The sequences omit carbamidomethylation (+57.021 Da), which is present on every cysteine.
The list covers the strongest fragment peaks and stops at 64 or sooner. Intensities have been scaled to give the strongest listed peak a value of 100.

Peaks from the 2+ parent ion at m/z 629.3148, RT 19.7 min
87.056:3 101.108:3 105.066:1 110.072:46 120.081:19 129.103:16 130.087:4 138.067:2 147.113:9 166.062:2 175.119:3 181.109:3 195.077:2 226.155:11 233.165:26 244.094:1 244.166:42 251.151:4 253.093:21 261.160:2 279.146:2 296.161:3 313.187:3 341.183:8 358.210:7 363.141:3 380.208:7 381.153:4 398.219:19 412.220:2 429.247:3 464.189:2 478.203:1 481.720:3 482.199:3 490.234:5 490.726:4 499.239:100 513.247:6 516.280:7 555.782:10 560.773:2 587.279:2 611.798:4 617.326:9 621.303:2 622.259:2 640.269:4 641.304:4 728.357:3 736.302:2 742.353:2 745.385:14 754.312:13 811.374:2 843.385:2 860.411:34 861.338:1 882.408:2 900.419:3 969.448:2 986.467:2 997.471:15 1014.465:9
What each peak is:
y1 +K 147.113
y2 +P 244.166
y3 +N 358.210
y4 +A 429.247
y5 +S 516.280
y6 +T 617.326
y7 +Q 745.385
y8 +D 860.411
y9 +H 997.471
y9 2+ 499.239
y10 2+ +I 555.782
b2 +FI 261.160
b3 +H 398.219
b4 +D 513.247
b5 +Q 641.304
b6 +T 742.353
b8 +SA 900.419
b9 +N 1014.465
y1-H2O 129.103
y1-NH3 130.087
y2-H2O 226.155
y3-NH3 341.183
y4-NH3 412.220
y7-NH3 728.357
y8-NH3 843.385
y9-H2O 2+ 490.234
y9-NH3 2+ 490.726
b3-H2O 380.208
b7-H2O 811.374
b8-H2O 882.408
a2 233.165
a9 986.467
internal-DQ 244.094
internal-IH 251.151
internal-HD 253.093
internal-HDQ 381.153
internal-HDQT 482.199
Imm-N 87.056
Imm-K 101.108
Imm-H 110.072
Imm-F 120.081
Proposed sequence: FIHDQTSANPK (0.99)
PTMs: none
Elemental formula: C55H84N16O18
Calculated monoisotopic mass: 1256.6149 Da
Share of listed intensity explained: 88%
From protein: Solute carrier family 25 member 1 (SLC25A1, A0A671TWE9)
Protein's organism: Sparus aurata
Neutral mass: 1256.615 Da

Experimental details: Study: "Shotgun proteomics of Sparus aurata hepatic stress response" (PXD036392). Species sampled: Sparus aurata. Recorded for this sample: material: liver; trial: overcrowding; time: 54 days. Proteolytic enzyme: trypsin. MS/MS acquired on Q Exactive.